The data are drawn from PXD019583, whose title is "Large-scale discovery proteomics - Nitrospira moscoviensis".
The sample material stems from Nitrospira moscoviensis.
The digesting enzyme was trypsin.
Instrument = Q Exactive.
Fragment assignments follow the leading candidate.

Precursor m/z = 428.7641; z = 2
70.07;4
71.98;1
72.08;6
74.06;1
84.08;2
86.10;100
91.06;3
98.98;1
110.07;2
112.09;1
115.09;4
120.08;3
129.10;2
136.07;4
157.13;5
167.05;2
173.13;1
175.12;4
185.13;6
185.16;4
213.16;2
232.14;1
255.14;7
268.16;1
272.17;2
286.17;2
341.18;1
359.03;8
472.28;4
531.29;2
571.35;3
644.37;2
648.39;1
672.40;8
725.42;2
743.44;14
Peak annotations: 72.08 immonium V; 86.10 immonium L/I; 112.09 immonium R-17; 157.13 internal IA-28; 175.12 y1; 185.13 internal IA; 185.16 a2; 213.16 b2; 232.14 y2; 531.29 y5; 644.37 y6
Hits:
#1 VLIAVEGR (low, 55%)
#2 IVLLDGAR (very low, 10%)
The evidence is split between these peptides.